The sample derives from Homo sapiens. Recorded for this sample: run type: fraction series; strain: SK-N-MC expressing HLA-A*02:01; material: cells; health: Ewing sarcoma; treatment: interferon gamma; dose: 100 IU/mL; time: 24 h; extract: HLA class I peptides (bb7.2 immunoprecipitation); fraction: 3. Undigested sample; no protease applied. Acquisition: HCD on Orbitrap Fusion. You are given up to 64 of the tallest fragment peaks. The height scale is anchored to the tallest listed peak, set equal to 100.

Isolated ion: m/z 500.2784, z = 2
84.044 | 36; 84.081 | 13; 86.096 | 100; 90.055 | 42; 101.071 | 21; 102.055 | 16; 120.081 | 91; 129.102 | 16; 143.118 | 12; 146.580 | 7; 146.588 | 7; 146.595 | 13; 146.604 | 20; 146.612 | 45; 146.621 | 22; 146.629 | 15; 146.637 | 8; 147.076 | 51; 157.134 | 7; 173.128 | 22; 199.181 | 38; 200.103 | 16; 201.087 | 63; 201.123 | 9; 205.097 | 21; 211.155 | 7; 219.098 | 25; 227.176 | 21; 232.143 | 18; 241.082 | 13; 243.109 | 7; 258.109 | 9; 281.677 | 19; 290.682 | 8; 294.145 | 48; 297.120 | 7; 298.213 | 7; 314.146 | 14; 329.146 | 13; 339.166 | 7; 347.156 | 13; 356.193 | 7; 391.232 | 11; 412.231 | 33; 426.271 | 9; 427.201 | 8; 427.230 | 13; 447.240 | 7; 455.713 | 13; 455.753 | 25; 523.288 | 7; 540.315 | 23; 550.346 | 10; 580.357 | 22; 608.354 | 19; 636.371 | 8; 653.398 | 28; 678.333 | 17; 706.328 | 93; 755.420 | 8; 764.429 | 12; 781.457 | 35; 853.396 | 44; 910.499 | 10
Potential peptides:
1. LIAQNIQEA (0.99)
Mods: none
Molecular formula: C43H74N12O15
Calculated mass: 998.5397 Da
Precursor mass error: +2.6 ppm
Bonds covered: 7 of 8
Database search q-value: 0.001
Species: Homo sapiens
Stretches of unproven order: none
Matched peaks: Imm-E-18 84.04 | Imm-L/I 86.10 | y(1) 90.06 | Imm-Q 101.07 | Imm-E 102.06 | a(2) 199.18 | y(2)-18 201.09 | y(2) 219.10 | b(2) 227.18 | b(3) 298.21 | internal AQN 314.15 | y(3)-18 329.15 | y(3) 347.16 | internal QNI 356.19 | b(4) 426.27 | internal IAQN 427.23 | b(5)-17 523.29 | b(5) 540.32 | b(6)-17 636.37 | b(6) 653.40 | b(7)-17 764.43 | b(7) 781.46 | b(8) 910.50